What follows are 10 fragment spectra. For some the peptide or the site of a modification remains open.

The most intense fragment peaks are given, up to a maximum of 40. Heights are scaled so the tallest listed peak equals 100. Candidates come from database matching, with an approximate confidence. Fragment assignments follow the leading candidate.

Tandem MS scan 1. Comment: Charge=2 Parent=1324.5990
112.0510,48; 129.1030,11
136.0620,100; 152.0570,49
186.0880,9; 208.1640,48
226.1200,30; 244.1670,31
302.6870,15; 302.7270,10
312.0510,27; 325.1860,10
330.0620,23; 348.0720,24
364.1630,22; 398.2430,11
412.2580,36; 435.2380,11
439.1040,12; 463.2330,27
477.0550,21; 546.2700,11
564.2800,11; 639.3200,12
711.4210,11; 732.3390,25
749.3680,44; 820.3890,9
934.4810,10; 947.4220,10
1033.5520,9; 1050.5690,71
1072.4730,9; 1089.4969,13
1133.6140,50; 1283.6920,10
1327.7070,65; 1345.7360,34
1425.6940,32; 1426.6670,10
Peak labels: y2+ = 244.1670 | y4+ = 412.2580 | y7+ = 711.4210 | y10+ = 1050.5690 | y13+ = 1425.6940 | b2+ = 186.0880 | y1-H2O+ = 129.1030 | y10-NH3+ = 1033.5520 | y11-H3PO4+ = 1133.6140 | y13-H3PO4+ = 1327.7070 | internal PQV = 325.1860 | internal PNQGNK = 639.3200
Sequences that fit: {"NATSS(+79.97)PQVTNAAPPT(+79.97)PNQGNKPAPK at M+1": "35%", "NATS(+79.97)SPQVTNAAPPT(+79.97)PNQGNKPAPK at M+1": "25%", "NAT(+79.97)SSPQVTNAAPPT(+79.97)PNQGNKPAPK at M+1": "20%", "NATSSPQVT(+79.97)NAAPPT(+79.97)PNQGNKPAPK at M+1": "10%"}
The peaks do not settle the modification site.

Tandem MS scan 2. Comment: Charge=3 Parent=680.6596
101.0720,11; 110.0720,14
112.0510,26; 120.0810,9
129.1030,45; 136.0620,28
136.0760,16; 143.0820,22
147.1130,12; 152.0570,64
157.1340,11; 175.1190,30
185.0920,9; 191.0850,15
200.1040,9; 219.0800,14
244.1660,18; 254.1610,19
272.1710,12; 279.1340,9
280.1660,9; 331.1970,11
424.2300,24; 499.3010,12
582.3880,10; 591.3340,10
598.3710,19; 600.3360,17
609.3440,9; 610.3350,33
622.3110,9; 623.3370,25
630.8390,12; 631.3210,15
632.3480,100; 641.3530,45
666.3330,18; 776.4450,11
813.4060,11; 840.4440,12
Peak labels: y1+ = 175.1190 | y2+ = 272.1710 | y2-H2O+ = 254.1610 | immonium H = 110.0720
Sequences that fit: {"ISHSRSVSETTRGT(+79.97)TSPR at M+1": "35%"}

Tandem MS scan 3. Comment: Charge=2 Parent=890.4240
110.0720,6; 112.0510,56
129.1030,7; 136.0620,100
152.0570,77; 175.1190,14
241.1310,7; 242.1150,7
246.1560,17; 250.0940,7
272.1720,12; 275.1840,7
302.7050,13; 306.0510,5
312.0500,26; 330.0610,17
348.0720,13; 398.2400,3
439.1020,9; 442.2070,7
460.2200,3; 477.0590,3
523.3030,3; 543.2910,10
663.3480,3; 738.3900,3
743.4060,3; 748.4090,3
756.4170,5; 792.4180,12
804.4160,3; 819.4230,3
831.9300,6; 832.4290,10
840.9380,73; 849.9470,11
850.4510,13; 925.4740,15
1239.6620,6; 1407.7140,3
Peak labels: y1+ = 175.1190 | y2+ = 246.1560 | y5+ = 543.2910 | y9+ = 925.4740 | y12+ = 1239.6620 | b2-NH3+ = 241.1310 | b4-H3PO4+ = 442.2070 | p-H3PO4++ = 840.9380
Sequences that fit: {"TRS(+79.97)DSKVPVGEAPEAR at M+1": "55%", "T(+79.97)RSDSKVPVGEAPEAR at M+1": "15%", "TRSDS(+79.97)KVPVGEAPEAR at M+1": "15%"}
The peaks do not settle the modification site.

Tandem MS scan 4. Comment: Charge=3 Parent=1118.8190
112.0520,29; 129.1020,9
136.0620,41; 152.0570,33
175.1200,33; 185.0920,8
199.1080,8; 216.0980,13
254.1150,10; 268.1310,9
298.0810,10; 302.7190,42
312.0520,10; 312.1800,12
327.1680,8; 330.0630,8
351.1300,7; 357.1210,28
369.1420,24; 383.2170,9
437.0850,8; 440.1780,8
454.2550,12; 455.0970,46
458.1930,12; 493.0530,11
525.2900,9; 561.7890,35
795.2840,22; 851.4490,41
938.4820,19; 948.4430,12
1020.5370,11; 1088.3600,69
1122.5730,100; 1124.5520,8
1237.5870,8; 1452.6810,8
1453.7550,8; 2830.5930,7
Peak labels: y1+ = 175.1200 | y2+ = 312.1800 | y3+ = 383.2170 | y4+ = 454.2550 | y5+ = 525.2900 | y8+ = 851.4490 | y9+ = 938.4820 | y11+ = 1122.5730 | y11++ = 561.7890 | y12+ = 1237.5870 | y15+ = 1452.6810 | y20++ = 948.4430 | b2+ = 216.0980 | b5-NH3+ = 458.1930 | internal PS = 185.0920 | internal PT = 199.1080 | internal PTQ = 327.1680
Sequences that fit: {"QSSTASDESVEAVS(+79.97)PTSSAGGTDPSSPTQAAAHR at M+1": "55%", "QSSTASDES(+79.97)VEAVSPTSSAGGTDPSSPTQAAAHR at M+1": "10%", "QSSTAS(+79.97)DESVEAVSPTSSAGGTDPSSPTQAAAHR at M+1": "10%"}
The peaks do not settle the modification site.

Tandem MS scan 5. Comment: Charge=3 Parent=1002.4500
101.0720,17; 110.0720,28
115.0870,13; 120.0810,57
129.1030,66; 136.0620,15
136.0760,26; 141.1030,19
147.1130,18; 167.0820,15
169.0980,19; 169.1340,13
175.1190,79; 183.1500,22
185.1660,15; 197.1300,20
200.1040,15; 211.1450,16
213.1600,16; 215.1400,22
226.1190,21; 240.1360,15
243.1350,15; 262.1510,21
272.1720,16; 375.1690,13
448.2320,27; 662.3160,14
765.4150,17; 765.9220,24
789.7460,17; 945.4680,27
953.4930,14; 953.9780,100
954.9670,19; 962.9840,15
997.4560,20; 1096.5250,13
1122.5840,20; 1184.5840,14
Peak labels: y1+ = 175.1190 | y6+ = 662.3160 | y9+ = 997.4560 | y10+ = 1096.5250 | b3-H3PO4+ = 240.1360 | b5-H3PO4+ = 448.2320 | immonium H = 110.0720 | immonium F = 120.0810
Sequences that fit: {"IGS(+79.97)HAPEFSDVEKDAGTSVSTFGSVEDR at M+1": "50%", "PVS(+79.97)HSVMGSQHRYRNSTGGWGGSTHSR": "10%", "IGSHAPEFSDVEKDAGTS(+79.97)VSTFGSVEDR at M+1": "5%"}

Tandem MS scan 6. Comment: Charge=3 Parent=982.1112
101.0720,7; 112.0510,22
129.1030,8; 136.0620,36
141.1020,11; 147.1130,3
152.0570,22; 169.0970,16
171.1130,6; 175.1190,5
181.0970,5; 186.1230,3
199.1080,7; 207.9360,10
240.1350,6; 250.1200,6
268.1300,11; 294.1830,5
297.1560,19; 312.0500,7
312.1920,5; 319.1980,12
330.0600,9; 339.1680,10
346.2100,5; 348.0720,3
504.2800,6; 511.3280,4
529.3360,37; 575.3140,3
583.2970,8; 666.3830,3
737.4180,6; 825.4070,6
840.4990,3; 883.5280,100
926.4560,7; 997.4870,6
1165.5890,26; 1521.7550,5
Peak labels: y1+ = 147.1130 | y4+ = 346.2100 | y6+ = 504.2800 | y7+ = 575.3140 | y9+ = 825.4070 | y10+ = 926.4560 | y11+ = 997.4870 | y13+ = 1165.5890 | y13++ = 583.2970 | y17+ = 1521.7550 | y1-H2O+ = 129.1030 | immonium Q = 101.0720
Sequences that fit: {"TSSAS(+79.97)QQNQNPAQPTSAPAATSYASAAGAK at M+1": "25%", "TSS(+79.97)ASQQNQNPAQPTSAPAATSYASAAGAK at M+1": "25%", "TS(+79.97)SASQQNQNPAQPTSAPAATSYASAAGAK at M+1": "15%", "T(+79.97)SSASQQNQNPAQPTSAPAATSYASAAGAK at M+1": "15%"}
The peaks do not settle the modification site.

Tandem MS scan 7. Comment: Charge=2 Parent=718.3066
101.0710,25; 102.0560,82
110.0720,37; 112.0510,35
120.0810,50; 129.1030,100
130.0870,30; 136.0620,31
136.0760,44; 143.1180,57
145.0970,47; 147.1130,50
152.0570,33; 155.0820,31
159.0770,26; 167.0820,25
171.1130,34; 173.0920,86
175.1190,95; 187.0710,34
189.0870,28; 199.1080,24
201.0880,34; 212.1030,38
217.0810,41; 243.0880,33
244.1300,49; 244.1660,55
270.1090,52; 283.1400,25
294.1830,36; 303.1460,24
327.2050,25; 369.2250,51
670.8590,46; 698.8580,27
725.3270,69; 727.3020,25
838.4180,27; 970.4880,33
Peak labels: y1+ = 147.1130 | y2+ = 294.1830 | y7+ = 725.3270 | y8+ = 838.4180 | b2+ = 217.0810 | y1-H2O+ = 129.1030 | y1-NH3+ = 130.0870 | b3-H2O+ = 270.1090 | a2+ = 189.0870 | immonium E = 102.0560 | immonium F = 120.0810
Sequences that fit: {"SEAGT(+79.97)AIGAGDMFK at M+1": "75%", "S(+79.97)EAGTAIGAGDMFK at M+1": "10%"}
The peaks do not settle the modification site.

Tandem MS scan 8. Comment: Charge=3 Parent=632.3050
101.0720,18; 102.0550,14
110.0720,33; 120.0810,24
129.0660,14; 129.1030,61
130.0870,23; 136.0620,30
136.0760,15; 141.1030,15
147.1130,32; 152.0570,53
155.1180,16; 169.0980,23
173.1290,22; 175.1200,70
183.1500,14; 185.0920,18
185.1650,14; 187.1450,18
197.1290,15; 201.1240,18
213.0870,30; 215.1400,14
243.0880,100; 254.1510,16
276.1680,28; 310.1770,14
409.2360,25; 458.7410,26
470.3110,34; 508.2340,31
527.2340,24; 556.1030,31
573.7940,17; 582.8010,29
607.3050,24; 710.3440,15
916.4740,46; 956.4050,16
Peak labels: y1+ = 147.1130 | y2+ = 310.1770 | y8+ = 916.4740 | y8++ = 458.7410 | b2+ = 215.1400 | y1-H2O+ = 129.1030 | y1-NH3+ = 130.0870 | b2-H2O+ = 197.1290 | a2+ = 187.1450 | internal GVP = 254.1510 | internal PAMHA = 508.2340 | internal PAMHAV = 607.3050 | immonium Q = 101.0720 | immonium H = 110.0720 | immonium Y = 136.0760
Sequences that fit: {"ITS(+79.97)PSQQGVPAMHAVYK at M+1": "60%", "ITSPS(+79.97)QQGVPAMHAVYK at M+1": "20%"}
The peaks do not settle the modification site.

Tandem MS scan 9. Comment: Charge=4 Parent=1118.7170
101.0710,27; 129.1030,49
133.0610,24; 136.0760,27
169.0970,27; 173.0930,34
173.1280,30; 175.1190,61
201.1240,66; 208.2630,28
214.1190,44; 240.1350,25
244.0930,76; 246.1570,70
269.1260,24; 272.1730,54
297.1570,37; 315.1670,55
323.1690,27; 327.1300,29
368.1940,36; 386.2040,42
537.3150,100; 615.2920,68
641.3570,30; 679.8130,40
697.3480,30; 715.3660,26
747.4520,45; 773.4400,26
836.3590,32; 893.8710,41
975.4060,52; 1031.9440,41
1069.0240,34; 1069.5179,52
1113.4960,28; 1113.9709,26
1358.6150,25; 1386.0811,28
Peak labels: y1+ = 175.1190 | y2+ = 246.1570 | y10++ = 615.2920 | y11+ = 1358.6150 | y11++ = 679.8130 | b3+ = 214.1190 | b4+ = 315.1670 | b5+ = 386.2040 | b8+ = 715.3660 | y14-H3PO4++ = 836.3590 | y15-H3PO4++ = 893.8710 | y16-H3PO4++ = 975.4060 | y17-H3PO4++ = 1031.9440 | y23-H3PO4++ = 1386.0811 | b4-H2O+ = 297.1570 | b5-H2O+ = 368.1940 | b8-H2O+ = 697.3480 | p-NH3++++ = 1113.9709 | internal TA = 173.0930 | internal VT-CO = 173.1280 | internal VT = 201.1240 | internal DQ = 244.0930 | immonium Q = 101.0710 | immonium Y = 136.0760
Sequences that fit: {"GGVTATDIEDQTVDQASNENTYLYDS(+79.97)EDEPDEDRLEEAR at M+2": "90%"}
Backbone bonds with an ion: 8 of 38

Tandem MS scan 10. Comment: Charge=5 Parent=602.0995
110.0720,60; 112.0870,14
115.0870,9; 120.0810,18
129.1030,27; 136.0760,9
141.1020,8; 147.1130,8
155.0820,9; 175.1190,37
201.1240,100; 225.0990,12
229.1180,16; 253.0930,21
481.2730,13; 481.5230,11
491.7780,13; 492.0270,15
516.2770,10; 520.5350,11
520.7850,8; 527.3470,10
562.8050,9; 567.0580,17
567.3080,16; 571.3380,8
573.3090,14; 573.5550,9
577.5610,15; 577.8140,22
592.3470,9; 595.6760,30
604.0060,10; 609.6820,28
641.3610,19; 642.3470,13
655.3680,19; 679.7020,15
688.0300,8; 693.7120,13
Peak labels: no assignments
Sequences that fit: unidentified

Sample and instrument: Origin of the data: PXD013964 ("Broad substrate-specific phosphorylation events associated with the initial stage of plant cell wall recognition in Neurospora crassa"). The biological source of the sample is Neurospora crassa. Proteins were proteolysed with trypsin. MS instrument: Q Exactive.